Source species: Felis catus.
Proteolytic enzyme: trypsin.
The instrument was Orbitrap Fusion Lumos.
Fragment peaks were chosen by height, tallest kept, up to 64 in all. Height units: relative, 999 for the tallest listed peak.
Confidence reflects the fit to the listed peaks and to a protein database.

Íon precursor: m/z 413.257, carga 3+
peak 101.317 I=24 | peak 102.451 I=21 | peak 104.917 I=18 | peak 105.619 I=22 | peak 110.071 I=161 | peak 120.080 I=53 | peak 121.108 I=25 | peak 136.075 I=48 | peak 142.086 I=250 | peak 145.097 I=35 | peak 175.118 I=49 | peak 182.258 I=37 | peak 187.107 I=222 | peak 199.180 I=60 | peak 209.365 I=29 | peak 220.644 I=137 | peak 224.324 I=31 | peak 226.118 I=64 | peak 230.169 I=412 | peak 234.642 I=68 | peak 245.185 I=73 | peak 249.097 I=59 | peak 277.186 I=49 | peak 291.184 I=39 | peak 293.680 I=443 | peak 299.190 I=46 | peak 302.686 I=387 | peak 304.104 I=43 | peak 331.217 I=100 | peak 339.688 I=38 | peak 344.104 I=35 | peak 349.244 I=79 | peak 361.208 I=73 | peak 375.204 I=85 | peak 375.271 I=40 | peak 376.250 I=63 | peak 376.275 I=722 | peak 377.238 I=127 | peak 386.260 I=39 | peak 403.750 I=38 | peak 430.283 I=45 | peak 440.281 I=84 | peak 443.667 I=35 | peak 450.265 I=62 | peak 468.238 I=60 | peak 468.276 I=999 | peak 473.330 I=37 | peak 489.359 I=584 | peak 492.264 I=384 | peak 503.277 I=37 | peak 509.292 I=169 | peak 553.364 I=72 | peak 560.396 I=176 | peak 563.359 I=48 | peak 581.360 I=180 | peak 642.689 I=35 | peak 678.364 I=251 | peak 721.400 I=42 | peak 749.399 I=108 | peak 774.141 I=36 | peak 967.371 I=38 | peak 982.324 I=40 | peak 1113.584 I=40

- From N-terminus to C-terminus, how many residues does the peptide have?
  Length: 7 residues.

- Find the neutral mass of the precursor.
  The neutral mass is 1236.749 Da, from (m/z − 1.00728) × 3.

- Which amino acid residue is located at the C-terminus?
  Lysine [K].

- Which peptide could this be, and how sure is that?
  (tmt)-TM(ox)SIALK(tmt)
Probability correct: 85%

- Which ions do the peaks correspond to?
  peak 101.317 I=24 ? | peak 102.451 I=21 ? | peak 104.917 I=18 ? | peak 105.619 I=22 ? | peak 110.071 I=161 ? | peak 120.080 I=53 ? | peak 121.108 I=25 ? | peak 136.075 I=48 ? | peak 142.086 I=250 ? | peak 145.097 I=35 ? | peak 175.118 I=49 ? | peak 182.258 I=37 ? | peak 187.107 I=222 ? | peak 199.180 I=60 ? | peak 209.365 I=29 ? | peak 220.644 I=137 ? | peak 224.324 I=31 ? | peak 226.118 I=64 ? | peak 230.169 I=412 tag ion | peak 234.642 I=68 ? | peak 245.185 I=73 y_2(2+) | peak 249.097 I=59 ? | peak 277.186 I=49 ? | peak 291.184 I=39 ? | peak 293.680 I=443 ? | peak 299.190 I=46 ? | peak 302.686 I=387 ? | peak 304.104 I=43 ? | peak 331.217 I=100 b_1 | peak 339.688 I=38 ? | peak 344.104 I=35 ? | peak 349.244 I=79 ? | peak 361.208 I=73 ? | peak 375.204 I=85 ? | peak 375.271 I=40 ? | peak 376.250 I=63 ? | peak 376.275 I=722 y_1 | peak 377.238 I=127 ? | peak 386.260 I=39 ? | peak 403.750 I=38 ? | peak 430.283 I=45 ? | peak 440.281 I=84 ? | peak 443.667 I=35 ? | peak 450.265 I=62 ? | peak 468.238 I=60 ? | peak 468.276 I=999 ? | peak 473.330 I=37 ? | peak 489.359 I=584 y_2 | peak 492.264 I=384 ? | peak 503.277 I=37 ? | peak 509.292 I=169 ? | peak 553.364 I=72 ? | peak 560.396 I=176 y_3 | peak 563.359 I=48 ? | peak 581.360 I=180 ? | peak 642.689 I=35 ? | peak 678.364 I=251 b_4 | peak 721.400 I=42 ? | peak 749.399 I=108 b_5 | peak 774.141 I=36 ? | peak 967.371 I=38 ? | peak 982.324 I=40 ? | peak 1113.584 I=40 ?

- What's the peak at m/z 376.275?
  m/z 376.275 = y_1; the last residue (K), charge 1+.

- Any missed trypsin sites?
  Zero.

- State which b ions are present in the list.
  b1, b4 and b5.

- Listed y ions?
  y1, y2 and y3.